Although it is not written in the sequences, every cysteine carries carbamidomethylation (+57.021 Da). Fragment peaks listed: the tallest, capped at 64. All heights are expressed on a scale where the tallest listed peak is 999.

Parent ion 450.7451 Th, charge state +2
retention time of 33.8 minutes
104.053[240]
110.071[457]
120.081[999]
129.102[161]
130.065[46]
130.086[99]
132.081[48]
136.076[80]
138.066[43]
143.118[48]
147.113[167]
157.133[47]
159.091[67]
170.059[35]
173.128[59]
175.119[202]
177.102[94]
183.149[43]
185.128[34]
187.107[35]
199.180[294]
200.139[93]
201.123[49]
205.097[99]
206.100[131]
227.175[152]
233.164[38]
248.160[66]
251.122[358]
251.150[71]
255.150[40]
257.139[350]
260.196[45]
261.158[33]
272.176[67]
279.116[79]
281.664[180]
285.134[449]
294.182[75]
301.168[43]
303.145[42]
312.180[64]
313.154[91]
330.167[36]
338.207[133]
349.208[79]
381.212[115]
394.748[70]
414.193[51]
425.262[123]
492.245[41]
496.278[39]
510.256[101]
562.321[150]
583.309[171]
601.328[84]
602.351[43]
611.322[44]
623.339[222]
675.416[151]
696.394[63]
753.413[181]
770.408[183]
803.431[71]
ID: FGISFTTK [0.99]
Mods: none
Matched intensity: 28%
Backbone bonds with an ion: 7 of 7
Order not shown by the fragments: none
Labelled peaks:
104.053[240] "n/a"
110.071[457] "n/a"
120.081[999] "imm. F"
129.102[161] "y1-H2O+"
130.065[46] "n/a"
130.086[99] "y1-NH3+"
132.081[48] "n/a"
136.076[80] "n/a"
138.066[43] "n/a"
143.118[48] "n/a"
147.113[167] "y1+"
157.133[47] "n/a"
159.091[67] "n/a"
170.059[35] "n/a"
173.128[59] "n/a"
175.119[202] "n/a"
177.102[94] "a2+"
183.149[43] "n/a"
185.128[34] "n/a"
187.107[35] "n/a"
199.180[294] "n/a"
200.139[93] "n/a"
201.123[49] "n/a"
205.097[99] "b2+"
206.100[131] "n/a"
227.175[152] "n/a"
233.164[38] "n/a"
248.160[66] "y2+"
251.122[358] "n/a"
251.150[71] "n/a"
255.150[40] "n/a"
257.139[350] "n/a"
260.196[45] "n/a"
261.158[33] "n/a"
272.176[67] "n/a"
279.116[79] "n/a"
281.664[180] "n/a"
285.134[449] "n/a"
294.182[75] "n/a"
301.168[43] "n/a"
303.145[42] "n/a"
312.180[64] "n/a"
313.154[91] "n/a"
330.167[36] "n/a"
338.207[133] "n/a"
349.208[79] "y3+"
381.212[115] "n/a"
394.748[70] "n/a"
414.193[51] "n/a"
425.262[123] "n/a"
492.245[41] "n/a"
496.278[39] "y4+"
510.256[101] "n/a"
562.321[150] "n/a"
583.309[171] "y5+"
601.328[84] "n/a"
602.351[43] "n/a"
611.322[44] "n/a"
623.339[222] "n/a"
675.416[151] "n/a"
696.394[63] "y6+"
753.413[181] "y7+"
770.408[183] "n/a"
803.431[71] "n/a"

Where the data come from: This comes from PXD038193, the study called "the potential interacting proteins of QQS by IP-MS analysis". This sample is of Arabidopsis thaliana origin. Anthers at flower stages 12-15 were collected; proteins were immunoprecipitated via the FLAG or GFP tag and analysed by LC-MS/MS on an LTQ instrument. Sample conditions: material: anthers; time: flower stage 12-15; genotype: QQS overexpression (35S:QQS-Flag); extract: anti-FLAG immunoprecipitation. enzyme=trypsin. Recorded with HCD fragmentation (instrument: LTQ).